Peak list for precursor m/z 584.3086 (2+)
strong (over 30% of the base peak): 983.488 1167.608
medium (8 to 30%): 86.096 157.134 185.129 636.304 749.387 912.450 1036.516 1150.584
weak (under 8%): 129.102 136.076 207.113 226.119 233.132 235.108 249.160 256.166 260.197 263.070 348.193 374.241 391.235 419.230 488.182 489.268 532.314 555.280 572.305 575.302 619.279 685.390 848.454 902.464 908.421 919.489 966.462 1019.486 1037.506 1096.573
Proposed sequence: ALAYIM(+15.99)DNKL
Confidence in the match: 99%
Could also be: none
Elemental formula: C52H86N12O16S; Calculated mass: 1166.6005 Da; Precursor error: +1.8 ppm; Matched intensity: 92%; Bond coverage: 9 of 9; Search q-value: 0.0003; Species: Homo sapiens; Order not shown by the fragments: none
Assigned peaks:
1167.608,p
983.488,y8
912.450,y7
157.134,a2
185.129,b2
1036.516,b9
749.387,y6
636.304,y5
86.096,immonium L/I
256.166,b3
919.489,y8-CH4SO
1019.486,b9-NH3
136.076,immonium Y
419.230,b4
207.113,int(AY-CO)
848.454,y7-CH4SO
235.108,int(AY)
374.241,y3
489.268,y4
575.302,p-H2O²⁺
532.314,b5
572.305,y5-CH4SO
685.390,y6-CH4SO
966.462,y8-NH3
260.197,y2
391.235,a4
908.421,b8
348.193,int(LAY)
263.070,int(M(+15.99)D)
1096.573,y9
619.279,y5-NH3

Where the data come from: Derived from Homo sapiens. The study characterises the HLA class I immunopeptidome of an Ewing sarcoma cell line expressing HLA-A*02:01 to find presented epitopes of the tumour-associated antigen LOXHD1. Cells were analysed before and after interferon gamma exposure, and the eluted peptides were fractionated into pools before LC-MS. HLA-I complexes from SK-N-MC/HLA-A*02:01 cells were immunoprecipitated (bb7.2 then w6/32) and acid-eluted. Peptides were fractionated on monolithic C18 RP-HPLC into pools, then analysed label-free on an Orbitrap Fusion. Recorded for this sample: run type: fraction series; strain: SK-N-MC expressing HLA-A*02:01; material: cells; health: Ewing sarcoma; treatment: untreated; extract: HLA class I peptides (bb7.2 immunoprecipitation); fraction: 5. The samples were not digested with a protease. Which instrument? Orbitrap Fusion.